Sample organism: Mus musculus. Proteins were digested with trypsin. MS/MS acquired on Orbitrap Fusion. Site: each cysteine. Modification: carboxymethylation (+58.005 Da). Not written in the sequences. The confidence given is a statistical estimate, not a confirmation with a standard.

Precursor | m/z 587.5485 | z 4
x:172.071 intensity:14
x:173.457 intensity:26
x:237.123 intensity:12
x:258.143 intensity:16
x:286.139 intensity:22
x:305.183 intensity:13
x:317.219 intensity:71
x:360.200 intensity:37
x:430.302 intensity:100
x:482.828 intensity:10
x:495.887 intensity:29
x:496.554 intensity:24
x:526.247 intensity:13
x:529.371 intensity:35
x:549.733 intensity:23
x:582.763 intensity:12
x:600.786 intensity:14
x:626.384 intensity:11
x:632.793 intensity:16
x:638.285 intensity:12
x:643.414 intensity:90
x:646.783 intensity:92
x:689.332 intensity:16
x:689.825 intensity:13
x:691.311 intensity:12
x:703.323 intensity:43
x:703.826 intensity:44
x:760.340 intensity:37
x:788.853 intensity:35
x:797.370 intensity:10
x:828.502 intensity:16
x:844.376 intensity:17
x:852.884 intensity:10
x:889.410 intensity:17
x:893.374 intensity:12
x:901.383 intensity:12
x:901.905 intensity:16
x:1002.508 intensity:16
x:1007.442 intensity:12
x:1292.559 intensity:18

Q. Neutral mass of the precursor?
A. Neutral mass: 2346.165 Da; formula: (m/z − 1.00728) × 4.

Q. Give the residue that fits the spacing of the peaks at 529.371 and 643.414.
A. The interval measures 114.043 and matches asparagine (N), residue mass 114.043.

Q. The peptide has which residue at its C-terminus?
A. Lysine, i.e. K.

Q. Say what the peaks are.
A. 317.219 = y3, 430.302 = y4, 529.371 = y5, 643.414 = y6, 828.502 = y8, 286.139 = b3, 889.410 = b8, 1002.508 = b9, 1292.559 = b11, 646.783 = b11 2+, 703.323 = b12 2+, 760.340 = b13 2+, 788.853 = b14 2+, 526.247 = b14 3+, 852.884 = b15 2+, 626.384 = y6-NH3, 844.376 = b15-NH3 2+, 901.383 = b16-NH3 2+, 258.143 = a3, 172.071 = internal NG, 703.826 = b12 2+ 13C

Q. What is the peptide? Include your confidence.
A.
  N[Deamidated]GLLTDHHICEINGQNVIGLK 85%
  anything else 15%

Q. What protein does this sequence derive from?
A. Syntenin-1 (Sdcbp, O08992), residues 231 to 251.